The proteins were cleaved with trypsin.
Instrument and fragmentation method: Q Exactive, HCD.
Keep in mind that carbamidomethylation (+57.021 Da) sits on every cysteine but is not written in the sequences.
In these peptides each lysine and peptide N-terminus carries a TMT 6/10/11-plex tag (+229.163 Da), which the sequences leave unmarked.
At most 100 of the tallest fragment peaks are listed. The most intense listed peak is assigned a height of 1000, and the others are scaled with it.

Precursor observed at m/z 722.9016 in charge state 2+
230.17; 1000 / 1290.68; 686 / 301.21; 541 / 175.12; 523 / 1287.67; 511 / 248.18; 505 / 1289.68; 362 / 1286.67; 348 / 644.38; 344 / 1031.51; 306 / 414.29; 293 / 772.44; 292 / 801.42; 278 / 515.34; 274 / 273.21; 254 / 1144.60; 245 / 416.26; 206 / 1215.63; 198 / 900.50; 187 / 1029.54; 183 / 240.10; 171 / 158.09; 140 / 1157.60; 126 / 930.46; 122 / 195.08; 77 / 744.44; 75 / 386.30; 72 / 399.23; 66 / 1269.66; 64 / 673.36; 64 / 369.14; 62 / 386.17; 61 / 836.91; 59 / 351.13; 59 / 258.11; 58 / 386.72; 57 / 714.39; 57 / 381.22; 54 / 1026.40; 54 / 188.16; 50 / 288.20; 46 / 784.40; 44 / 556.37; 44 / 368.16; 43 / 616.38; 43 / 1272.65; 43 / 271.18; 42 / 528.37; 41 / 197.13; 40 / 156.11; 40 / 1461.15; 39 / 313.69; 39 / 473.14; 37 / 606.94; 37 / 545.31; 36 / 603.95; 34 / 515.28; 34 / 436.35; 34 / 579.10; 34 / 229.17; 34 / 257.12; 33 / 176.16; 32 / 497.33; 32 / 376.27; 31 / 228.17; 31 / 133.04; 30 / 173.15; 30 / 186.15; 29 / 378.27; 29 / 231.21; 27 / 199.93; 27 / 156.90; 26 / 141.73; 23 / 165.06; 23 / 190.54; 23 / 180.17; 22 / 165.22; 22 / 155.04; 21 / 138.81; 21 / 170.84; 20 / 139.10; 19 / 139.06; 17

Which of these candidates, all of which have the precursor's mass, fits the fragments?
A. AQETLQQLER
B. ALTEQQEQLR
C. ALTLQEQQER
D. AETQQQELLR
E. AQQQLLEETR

Final answer: B, ALTEQQEQLR.

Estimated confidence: confident
Labelled peaks:
y_1-NH3: 158.09
y_1: 175.12
whole tag: 230.17
int. EQ-H2O: 240.10
int. QQ: 257.12
int. EQ: 258.11
y_2-NH3: 271.18
a_1: 273.21
y_2: 288.20
b_1: 301.21
int. EQQ-H2O: 368.16
int. EQQ: 386.17
a_2: 386.30
y_3-NH3: 399.23
b_2: 414.29
y_3: 416.26
b_3-H2O: 497.33
b_3: 515.34
y_4: 545.31
b_4: 644.38
y_5: 673.36
p-NH3^2+: 714.39
a_5: 744.44
b_5: 772.44
y_6-NH3: 784.40
y_6: 801.42
b_6: 900.50
y_7: 930.46
b_7: 1029.54
y_8: 1031.51
y_9: 1144.60
b_8: 1157.60